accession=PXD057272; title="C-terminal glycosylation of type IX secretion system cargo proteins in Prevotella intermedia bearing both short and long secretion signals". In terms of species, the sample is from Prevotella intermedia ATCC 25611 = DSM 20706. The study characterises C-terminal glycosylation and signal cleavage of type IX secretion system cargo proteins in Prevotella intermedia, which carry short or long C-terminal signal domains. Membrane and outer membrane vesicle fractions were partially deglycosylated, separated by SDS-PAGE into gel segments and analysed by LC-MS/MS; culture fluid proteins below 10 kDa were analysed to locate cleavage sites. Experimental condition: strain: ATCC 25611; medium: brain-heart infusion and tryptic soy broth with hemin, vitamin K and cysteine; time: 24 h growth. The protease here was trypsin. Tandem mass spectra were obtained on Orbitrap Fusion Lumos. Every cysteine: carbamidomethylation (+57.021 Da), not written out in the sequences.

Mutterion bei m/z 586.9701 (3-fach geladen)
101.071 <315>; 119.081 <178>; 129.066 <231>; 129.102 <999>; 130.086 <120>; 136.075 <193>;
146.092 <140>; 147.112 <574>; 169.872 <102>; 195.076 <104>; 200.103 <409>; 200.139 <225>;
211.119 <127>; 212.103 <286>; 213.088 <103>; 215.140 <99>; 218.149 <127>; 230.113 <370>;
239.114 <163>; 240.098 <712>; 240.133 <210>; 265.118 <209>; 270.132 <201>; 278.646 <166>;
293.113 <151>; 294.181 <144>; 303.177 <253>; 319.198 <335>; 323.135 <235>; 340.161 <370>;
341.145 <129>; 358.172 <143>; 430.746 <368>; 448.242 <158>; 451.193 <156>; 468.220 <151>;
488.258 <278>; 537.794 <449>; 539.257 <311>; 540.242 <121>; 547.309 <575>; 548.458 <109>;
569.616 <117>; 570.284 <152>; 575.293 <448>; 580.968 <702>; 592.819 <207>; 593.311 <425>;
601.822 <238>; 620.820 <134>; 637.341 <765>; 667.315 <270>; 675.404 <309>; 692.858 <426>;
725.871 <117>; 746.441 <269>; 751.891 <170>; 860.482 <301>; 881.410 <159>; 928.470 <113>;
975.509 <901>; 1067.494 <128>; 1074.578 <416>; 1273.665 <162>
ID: QQTQAQVDNAKVETAK
Conf.: 0.99
Mods: none
Elemental formula: C72H123N23O28
Precursor error: -1.3 ppm
Share of listed intensity explained: 76%
Observed mass: 1757.888 Da
Order taken from the database: none
Ion assignments:
- 101.07: a1
- 129.10: y1-H2O
- 130.09: y1-NH3
- 147.11: y1
- 200.10: int(QA)
- 200.14: y2-H2O
- 212.10: int(QT-H2O)
- 218.15: y2
- 230.11: int(QT)
- 239.11: b2-H2O
- 240.10: b2-NH3
- 319.20: y3
- 340.16: b3-H2O
- 341.15: b3-NH3
- 358.17: b3
- 430.75: y8²⁺
- 448.24: y4
- 468.22: b4-H2O
- 488.26: y9²⁺
- 537.79: y10²⁺
- 539.26: b5-H2O
- 540.24: b5-NH3
- 547.31: y5
- 580.97: parent-H2O³⁺
- 592.82: y11-H2O²⁺
- 593.31: y11-NH3²⁺
- 601.82: y11²⁺
- 637.34: y12²⁺
- 667.32: b6-H2O
- 675.40: y6
- 692.86: y13-NH3²⁺
- 746.44: y7
- 751.89: y14²⁺
- 860.48: y8
- 881.41: b8-H2O
- 975.51: y9
- 1074.58: y10
- 1273.67: y12